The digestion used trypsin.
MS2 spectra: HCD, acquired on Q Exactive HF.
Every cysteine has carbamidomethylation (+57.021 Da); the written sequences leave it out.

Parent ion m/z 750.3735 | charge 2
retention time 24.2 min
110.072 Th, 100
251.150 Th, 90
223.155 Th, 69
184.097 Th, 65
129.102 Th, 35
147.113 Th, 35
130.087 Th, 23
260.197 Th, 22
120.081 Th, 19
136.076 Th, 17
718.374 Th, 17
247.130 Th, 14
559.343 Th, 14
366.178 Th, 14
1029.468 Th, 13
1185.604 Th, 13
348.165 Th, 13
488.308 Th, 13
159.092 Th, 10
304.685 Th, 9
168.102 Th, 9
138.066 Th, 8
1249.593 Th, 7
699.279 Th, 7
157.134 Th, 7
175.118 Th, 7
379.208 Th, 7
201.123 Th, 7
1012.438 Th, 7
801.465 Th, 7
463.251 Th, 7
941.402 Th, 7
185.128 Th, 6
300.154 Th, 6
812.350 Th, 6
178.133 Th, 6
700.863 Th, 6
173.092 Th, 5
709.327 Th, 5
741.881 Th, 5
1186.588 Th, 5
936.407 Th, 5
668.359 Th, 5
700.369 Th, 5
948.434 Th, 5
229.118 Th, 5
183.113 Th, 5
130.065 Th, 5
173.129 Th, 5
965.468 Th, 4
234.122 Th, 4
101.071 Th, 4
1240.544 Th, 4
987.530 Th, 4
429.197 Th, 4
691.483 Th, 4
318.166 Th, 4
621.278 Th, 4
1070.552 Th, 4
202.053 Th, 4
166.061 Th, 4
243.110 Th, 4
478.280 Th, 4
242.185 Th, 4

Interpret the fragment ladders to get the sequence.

Precursor (2+) at m/z 750.3735: neutral mass 1498.732 Da.

Here is the y series, read from the C-terminus and starting from water plus a proton (19.018):
y1 147.113: +128.095 = K
y2 260.197: +113.084 = L/I
y? 488.308: +228.111 = a gap that could be D + L/I, or E + V, or M + P
y? 559.343: +71.035 = A
y? 801.465: +242.122 = a gap that could be E + L/I, or K + N
y? 987.530: +186.065 = a gap that could be W, or A + D, or E + G
y? 1249.593: +262.063 = a gap that could be D + M(+15.99), or M + M
Step from the final y ion to the whole peptide (MH+): 250.15 = a gap that could be H + L/I

Reading from the N-terminal end, the b series starts at a proton (1.007):
b2 251.150: +250.143 = a gap that could be H + L/I
b3 366.178: +115.028 = D
b? 699.279: +333.101 = a gap that could be M(+15.99) + W
b? 812.350: +113.071 = L/I
b? 941.402: +129.052 = E
b? 1012.438: +71.036 = A
b? 1240.544: +228.106 = a gap that could be D + L/I, or E + V, or M + P
Last b -> MH+ - H2O (whole peptide): 241.19 = a gap that could be K + L/I

The complement of y 987.530 lies 147.04 from b 366.178: M(+15.99)

Sequence with mass gaps: {250.143}DM[+15.9949]{186.065}LEA{228.106}LK. L = Leu or Ile.

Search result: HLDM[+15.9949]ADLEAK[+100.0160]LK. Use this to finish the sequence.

The gap of 250.143 is HL, calculated 250.143.
The gap of 186.065 is AD, calculated 186.064.
The gap of 228.106 is K[+100.0160], calculated 228.111.
Whole peptide: calculated 1498.734 Da, measured 1498.732.

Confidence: high, 99%
Peak annotations: y1 = 147.113, y2 = 260.197, y3 = 488.308, y4 = 559.343, y6 = 801.465, y8 = 987.530, y10 = 1249.593, b2 = 251.150, b3 = 366.178, b6 = 699.279, b7 = 812.350, b8 = 941.402, b9 = 1012.438, b10 = 1240.544, y1-18 = 129.102, y1-17 = 130.087, y2-18 = 242.185, y10-64 = 1185.604, b3-18 = 348.165, a2 = 223.155, p-64^2 = 718.374, int(LD-28) = 201.123, int(LD) = 229.118, int(AK[+100.0160]) = 300.154, int(EAK[+100.0160]) = 429.197, immonium H = 110.072